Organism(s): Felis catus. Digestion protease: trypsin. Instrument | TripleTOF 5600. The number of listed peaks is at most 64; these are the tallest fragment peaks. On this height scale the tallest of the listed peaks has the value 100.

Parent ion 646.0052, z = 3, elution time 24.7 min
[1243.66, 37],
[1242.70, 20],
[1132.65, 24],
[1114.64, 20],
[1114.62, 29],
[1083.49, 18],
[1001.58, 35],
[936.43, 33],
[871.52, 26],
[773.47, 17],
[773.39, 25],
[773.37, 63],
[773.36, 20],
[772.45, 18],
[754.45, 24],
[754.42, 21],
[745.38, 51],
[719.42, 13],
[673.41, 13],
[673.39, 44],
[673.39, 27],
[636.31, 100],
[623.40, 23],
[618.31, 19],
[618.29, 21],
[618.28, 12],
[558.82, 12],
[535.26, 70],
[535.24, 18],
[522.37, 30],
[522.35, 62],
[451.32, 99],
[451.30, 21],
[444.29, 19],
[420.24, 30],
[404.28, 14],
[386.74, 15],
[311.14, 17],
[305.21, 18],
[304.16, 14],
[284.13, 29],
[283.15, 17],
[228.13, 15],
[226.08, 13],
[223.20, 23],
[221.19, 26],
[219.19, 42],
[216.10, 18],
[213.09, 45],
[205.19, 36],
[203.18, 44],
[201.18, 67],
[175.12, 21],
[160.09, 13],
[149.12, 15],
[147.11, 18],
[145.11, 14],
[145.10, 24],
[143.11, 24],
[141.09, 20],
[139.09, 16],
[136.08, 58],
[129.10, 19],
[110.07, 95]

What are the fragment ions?
451.32 y1 +K(+304.21)
522.35 y2 +A
623.40 y3 +T
754.45 y4 +M
420.24 b1 +(+304.21)-D
535.26 b2 +D
636.31 b3 +T
773.37 b4 +H
936.43 b5 +Y
1083.49 b6 +F
618.31 b3-H2O
745.38 a4
110.07 imm(H)
136.08 imm(Y)
305.21 cleaved tag

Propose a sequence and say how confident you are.
(+304.21)-DDTHYFVMTAK(+304.21)
ID confidence: 99%
Alternatives: none close

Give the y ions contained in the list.
y1, y2, y3 and y4.

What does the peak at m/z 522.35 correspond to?
The peak at m/z 522.35 belongs to y2, i.e. the last 2 residues (AK), charge 1+.

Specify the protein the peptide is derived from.
F-actin monooxygenase (MICAL3, A0ABI7YSB1), residues 294 to 304 (not unique: other genes encoding it, 1).

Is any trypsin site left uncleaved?
Zero.